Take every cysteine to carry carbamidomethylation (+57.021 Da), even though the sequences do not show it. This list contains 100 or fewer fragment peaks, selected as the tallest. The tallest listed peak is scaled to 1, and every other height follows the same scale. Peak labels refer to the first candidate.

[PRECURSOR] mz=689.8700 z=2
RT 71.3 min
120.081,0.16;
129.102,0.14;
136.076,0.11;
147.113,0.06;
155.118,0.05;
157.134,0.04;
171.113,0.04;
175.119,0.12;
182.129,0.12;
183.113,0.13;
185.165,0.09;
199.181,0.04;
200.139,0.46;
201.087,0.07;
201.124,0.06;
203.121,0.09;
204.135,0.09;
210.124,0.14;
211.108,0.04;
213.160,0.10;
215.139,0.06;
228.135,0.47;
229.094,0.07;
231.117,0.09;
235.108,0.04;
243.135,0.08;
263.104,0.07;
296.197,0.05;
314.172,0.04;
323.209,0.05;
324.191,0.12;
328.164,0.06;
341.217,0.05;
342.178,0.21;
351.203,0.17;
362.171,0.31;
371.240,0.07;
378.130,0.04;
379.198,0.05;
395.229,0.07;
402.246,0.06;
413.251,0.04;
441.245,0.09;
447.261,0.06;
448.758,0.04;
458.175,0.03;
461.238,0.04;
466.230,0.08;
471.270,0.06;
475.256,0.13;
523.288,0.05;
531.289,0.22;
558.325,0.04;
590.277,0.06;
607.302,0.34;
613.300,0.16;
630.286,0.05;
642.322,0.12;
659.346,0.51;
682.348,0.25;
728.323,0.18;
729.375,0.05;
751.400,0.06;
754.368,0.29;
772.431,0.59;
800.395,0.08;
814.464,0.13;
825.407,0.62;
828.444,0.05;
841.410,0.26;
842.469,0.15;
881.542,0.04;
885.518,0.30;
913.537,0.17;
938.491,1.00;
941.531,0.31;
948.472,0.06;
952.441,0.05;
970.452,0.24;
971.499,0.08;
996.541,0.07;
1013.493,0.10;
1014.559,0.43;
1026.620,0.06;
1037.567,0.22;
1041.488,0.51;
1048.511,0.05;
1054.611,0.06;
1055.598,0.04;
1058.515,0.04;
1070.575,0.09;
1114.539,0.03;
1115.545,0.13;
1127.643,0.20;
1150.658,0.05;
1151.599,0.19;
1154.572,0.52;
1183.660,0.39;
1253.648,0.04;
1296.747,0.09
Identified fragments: y8 938.491 | y7 825.407 | b7 772.431 | b2 228.135 | a2 200.139 | y5 607.302 | y6 754.368 | y9 1037.567 | b3 342.178 | y10 1151.599 | immonium F 120.081 | b2-H2O 210.124 | y1 175.119 | b4 441.245 | internal NNV 328.164 | y5-NH3 590.277 | b2-NH3 211.108 | a4 413.251 | y8-NH3^2 461.238
First choice: INNVLAFPGMFR, secure, 99%
Mods: none; Molecular formula: C64H99N17O15S; Monoisotopic mass: 1377.7227 Da; Mass error: +2.0 ppm; Matched intensity: 35%; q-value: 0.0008; Measured neutral mass: 1377.725 Da; Cleavage: one end was not made by the enzyme; Residues the ladder does not order: I1-N2, P8-F11

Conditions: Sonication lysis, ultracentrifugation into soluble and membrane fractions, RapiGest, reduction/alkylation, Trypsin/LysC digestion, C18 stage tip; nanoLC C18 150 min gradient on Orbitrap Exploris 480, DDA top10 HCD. The digest was prepared with trypsin. Instrument for these spectra: Orbitrap Exploris 480.